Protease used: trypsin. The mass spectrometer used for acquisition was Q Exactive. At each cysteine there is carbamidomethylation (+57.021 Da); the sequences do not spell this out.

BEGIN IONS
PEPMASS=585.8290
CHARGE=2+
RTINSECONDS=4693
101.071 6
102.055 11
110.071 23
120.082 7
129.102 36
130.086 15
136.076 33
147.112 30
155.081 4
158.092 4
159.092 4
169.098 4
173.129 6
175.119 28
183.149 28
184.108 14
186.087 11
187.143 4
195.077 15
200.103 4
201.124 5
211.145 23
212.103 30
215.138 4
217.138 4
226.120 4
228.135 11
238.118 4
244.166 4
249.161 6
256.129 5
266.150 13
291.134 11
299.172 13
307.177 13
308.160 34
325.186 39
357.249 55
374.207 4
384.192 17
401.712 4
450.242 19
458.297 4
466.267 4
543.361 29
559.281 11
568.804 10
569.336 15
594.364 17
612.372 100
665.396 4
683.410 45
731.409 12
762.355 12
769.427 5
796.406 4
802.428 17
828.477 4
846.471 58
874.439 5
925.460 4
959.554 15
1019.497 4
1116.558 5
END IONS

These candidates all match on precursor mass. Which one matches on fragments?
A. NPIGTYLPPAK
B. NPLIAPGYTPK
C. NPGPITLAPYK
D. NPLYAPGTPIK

Final answer: D, NPLYAPGTPIK. Matched b and y ions per candidate: 5 for A, 6 for B, 3 for C and 10 for D.

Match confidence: 0.99
Ions assigned:
y1	147.112
y3	357.249
y4	458.297
y6	612.372
y7	683.410
y8	846.471
y9	959.554
b2	212.103
b3	325.186
b5	559.281
y1-H2O	129.102
y1-NH3	130.086
y6-H2O	594.364
y7-H2O	665.396
b2-NH3	195.077
b3-H2O	307.177
b3-NH3	308.160
a2	184.108
int PG	155.081
int AP	169.098
int PL-CO	183.149
int PL	211.145
int APG	226.120
int PGT-H2O	238.118
int PGT	256.129
int PLY	374.207
int PGTPI	466.267
immonium Y	136.076